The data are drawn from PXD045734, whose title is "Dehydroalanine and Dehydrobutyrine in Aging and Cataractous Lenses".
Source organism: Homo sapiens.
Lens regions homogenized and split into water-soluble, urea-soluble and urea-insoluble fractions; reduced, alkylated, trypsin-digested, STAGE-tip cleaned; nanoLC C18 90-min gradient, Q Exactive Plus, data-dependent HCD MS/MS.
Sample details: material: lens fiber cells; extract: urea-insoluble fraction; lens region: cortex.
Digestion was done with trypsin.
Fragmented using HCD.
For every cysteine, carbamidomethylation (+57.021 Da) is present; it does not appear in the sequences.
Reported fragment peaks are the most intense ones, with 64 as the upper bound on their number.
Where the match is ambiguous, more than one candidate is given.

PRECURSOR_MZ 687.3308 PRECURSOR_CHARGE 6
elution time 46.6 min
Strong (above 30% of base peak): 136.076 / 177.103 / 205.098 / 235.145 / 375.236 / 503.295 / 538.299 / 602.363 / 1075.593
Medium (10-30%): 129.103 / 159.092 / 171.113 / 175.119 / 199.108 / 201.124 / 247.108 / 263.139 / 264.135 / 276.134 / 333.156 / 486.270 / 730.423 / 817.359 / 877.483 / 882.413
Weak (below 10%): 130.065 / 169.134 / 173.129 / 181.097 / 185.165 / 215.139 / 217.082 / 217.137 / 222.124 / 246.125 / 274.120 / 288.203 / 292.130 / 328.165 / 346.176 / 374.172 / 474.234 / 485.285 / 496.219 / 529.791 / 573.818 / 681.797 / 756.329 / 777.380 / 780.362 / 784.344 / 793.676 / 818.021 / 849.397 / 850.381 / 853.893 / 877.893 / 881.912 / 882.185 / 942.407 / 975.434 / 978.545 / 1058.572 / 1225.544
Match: GFQYVLECDHHSGDYKHFREWGSHAPTFQVQSIR (prob. 90%)
Theoretical neutral mass: 4117.9031 Da; Bonds covered: 13 of 33; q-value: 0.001
Ion assignments:
- y1, 175.119
- y2, 288.203
- y3, 375.236
- y4, 503.295
- y5, 602.363
- y6, 730.423
- y7, 877.483
- y8, 978.545
- y9, 1075.593
- y9++, 538.299
- y10++, 573.818
- b2, 205.098
- b3, 333.156
- b4, 496.219
- y4-H2O, 485.285
- y4-NH3, 486.270
- y9-NH3, 1058.572
- y9-NH3++, 529.791
- a2, 177.103
- int. PT-CO, 171.113
- int. SI-CO, 173.129
- int. PT-H2O, 181.097
- int. PT, 199.108
- int. SI, 201.124
- int. YV-CO, 235.145
- int. YV, 263.139
- int. QY-CO, 264.135
- int. FQ, 276.134
- int. QY, 292.130
- int. PTF-H2O, 328.165
- int. PTF, 346.176
- int. PTFQ, 474.234
- immonium Y, 136.076
- immonium W, 159.092